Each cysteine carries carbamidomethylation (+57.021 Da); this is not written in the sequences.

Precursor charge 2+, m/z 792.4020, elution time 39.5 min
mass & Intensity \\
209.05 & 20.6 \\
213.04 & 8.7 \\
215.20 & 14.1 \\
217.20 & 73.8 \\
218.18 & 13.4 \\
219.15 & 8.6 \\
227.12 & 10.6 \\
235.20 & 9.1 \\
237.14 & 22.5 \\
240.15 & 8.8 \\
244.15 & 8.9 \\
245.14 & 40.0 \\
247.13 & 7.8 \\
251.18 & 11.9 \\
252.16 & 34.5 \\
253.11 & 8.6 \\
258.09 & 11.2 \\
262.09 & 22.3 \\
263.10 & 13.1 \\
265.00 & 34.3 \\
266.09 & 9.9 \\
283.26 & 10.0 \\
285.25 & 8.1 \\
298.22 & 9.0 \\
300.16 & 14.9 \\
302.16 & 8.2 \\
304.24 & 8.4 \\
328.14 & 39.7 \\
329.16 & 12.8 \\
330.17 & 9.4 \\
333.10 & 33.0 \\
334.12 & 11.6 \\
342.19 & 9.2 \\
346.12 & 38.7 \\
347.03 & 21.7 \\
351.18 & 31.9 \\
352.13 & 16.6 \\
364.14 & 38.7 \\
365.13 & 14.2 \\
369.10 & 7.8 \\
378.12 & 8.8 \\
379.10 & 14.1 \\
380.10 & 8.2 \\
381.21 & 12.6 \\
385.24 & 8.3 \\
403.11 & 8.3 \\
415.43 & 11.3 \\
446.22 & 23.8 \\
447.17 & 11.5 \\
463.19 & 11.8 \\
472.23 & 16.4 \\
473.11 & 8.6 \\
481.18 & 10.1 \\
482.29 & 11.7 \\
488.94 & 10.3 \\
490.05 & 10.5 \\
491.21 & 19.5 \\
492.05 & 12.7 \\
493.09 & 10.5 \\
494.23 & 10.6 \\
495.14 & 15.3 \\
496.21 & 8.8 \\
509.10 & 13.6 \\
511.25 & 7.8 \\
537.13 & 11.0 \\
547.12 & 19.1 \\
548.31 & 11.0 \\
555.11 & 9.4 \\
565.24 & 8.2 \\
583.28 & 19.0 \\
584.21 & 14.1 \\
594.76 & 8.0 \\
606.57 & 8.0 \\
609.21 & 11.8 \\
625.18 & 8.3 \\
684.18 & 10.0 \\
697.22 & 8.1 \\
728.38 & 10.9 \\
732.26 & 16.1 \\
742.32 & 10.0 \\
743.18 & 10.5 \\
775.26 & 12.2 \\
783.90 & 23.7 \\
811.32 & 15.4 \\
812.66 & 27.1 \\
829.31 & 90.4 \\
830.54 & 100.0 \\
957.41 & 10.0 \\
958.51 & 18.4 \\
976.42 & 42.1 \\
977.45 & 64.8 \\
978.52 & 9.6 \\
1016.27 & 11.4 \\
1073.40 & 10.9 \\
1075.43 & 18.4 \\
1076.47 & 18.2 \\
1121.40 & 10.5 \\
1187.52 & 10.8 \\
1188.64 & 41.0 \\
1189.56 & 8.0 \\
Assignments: {"y3": 403.11, "y4": 490.05, "y5": 547.12, "y7": 732.26, "y8": 829.31, "y9": 976.42, "y10": 1075.43, "b2": 245.14, "b3": 346.12, "b4": 509.10, "y2-NH3": 258.09, "y8-H2O": 811.32, "b2-H2O": 227.12, "b3-H2O": 328.14, "b4-H2O": 491.21, "a2": 217.20, "a4": 481.18}
Proposed sequence: MITYVFPGQGSQQK (99%)
Modified residues: none
Molecular formula: C71H110N18O21S
Theoretical neutral mass: 1582.7814 Da
Share of listed intensity explained: 27%
Protein: Polyketide biosynthesis protein PksE (pksE, O34787)
Location: 1-14
Neutral mass: 1582.789 Da

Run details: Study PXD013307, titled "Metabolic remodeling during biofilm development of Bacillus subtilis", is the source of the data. Biological source: Bacillus subtilis subsp. subtilis NCIB 3610 = ATCC 6051 = DSM 10. The sample: strain: NCIB 3610; material: pellicle biofilm cells; time: 28 h. Digested with trypsin. The peptide ions were fragmented by HCD. The fragment scans are low resolution (about ±0.5 m/z).